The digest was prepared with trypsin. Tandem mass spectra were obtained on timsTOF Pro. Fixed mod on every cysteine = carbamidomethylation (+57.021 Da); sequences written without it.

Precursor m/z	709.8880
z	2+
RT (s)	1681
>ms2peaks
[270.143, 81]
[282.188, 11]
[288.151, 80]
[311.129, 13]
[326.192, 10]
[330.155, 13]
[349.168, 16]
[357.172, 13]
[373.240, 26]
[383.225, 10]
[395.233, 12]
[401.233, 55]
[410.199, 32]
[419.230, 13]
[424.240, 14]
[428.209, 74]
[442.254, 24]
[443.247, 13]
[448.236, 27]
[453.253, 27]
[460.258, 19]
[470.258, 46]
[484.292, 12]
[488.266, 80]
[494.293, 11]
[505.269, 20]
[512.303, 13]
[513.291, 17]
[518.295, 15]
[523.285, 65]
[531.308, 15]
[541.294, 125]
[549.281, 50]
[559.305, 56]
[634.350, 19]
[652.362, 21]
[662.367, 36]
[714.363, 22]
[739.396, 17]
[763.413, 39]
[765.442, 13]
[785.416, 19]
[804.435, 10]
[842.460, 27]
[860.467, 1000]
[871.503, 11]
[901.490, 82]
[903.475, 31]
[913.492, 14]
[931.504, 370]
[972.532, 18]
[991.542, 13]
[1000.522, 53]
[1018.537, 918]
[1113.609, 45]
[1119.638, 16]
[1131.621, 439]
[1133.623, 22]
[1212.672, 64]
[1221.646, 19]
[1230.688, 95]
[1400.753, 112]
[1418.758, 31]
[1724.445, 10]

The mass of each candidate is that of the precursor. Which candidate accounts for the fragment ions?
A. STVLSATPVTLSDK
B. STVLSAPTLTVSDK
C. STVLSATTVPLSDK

Answer: B (STVLSAPTLTVSDK). Matches (b and y ions) = 11 for A, 14 for B and 10 for C.

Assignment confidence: 99%
Matched peaks: 270.143 b3-H2O, 288.151 b3, 349.168 y3, 357.172 internal-SAPT, 373.240 a4, 383.225 b4-H2O, 401.233 b4, 448.236 y4, 470.258 b5-H2O, 488.266 b5, 512.303 internal-PTLTV, 531.308 a6, 541.294 b6-H2O, 549.281 y5, 559.305 b6, 662.367 y6, 739.396 b8-H2O, 763.413 y7, 842.460 y8-H2O, 860.467 y8, 913.492 y9-H2O, 931.504 y9, 1000.522 y10-H2O, 1018.537 y10, 1113.609 y11-H2O, 1131.621 y11, 1212.672 y12-H2O, 1230.688 y12, 1418.758 precursor